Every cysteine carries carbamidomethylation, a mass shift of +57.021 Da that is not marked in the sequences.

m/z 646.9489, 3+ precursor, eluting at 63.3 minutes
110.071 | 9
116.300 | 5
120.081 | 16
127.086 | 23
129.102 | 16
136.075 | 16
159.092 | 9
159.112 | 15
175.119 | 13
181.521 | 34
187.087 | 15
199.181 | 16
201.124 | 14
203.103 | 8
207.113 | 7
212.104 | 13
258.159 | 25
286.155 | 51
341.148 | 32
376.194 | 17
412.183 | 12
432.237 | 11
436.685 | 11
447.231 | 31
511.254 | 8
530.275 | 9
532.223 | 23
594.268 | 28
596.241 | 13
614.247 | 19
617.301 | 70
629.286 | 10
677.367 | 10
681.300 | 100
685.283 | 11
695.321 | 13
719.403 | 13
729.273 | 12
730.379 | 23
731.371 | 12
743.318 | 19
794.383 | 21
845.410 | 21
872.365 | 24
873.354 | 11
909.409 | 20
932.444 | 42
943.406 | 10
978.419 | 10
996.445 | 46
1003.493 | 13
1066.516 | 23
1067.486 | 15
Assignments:
y_1 +R	175.119
y_3 +NS	376.194
y_4 +A	447.231
y_5 +M(+15.99)	594.268
y_6 +S	681.300
y_7 +I	794.383
y_8 +D	909.409
y_9 +S	996.445
y_10 +A	1067.486
b_2 +VW	286.155
b_4 +MD	532.223
b_6 +PN	743.318
b_7 +E	872.365
b_8 +A	943.406
y_6-CH4SO	617.301
y_8-CH4SO	845.410
y_9-CH4SO	932.444
a_2	258.159
IS internal	201.124
PN internal	212.104
PNE internal	341.148
PNEA internal	412.183
immonium W	159.092
Proposed peptide: VWMDPNEASDISM(+15.99)ANSR
Est. probability: 0.99
Mods: oxidation on M13; Calculated mass: 1937.8248 Da; Precursor error: +0.1 ppm; Intensity explained: 61%; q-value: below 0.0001; Stretches of unproven order: V1-W2, M3-D4, P5-N6, N15-S16

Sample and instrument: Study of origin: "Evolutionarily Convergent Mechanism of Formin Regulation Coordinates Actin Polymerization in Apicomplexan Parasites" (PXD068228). This one is from Toxoplasma gondii ME49. The sample: strain: ME49; extract: in-gel tryptic digest. The digestion used trypsin. What were the spectra measured on? Orbitrap Eclipse.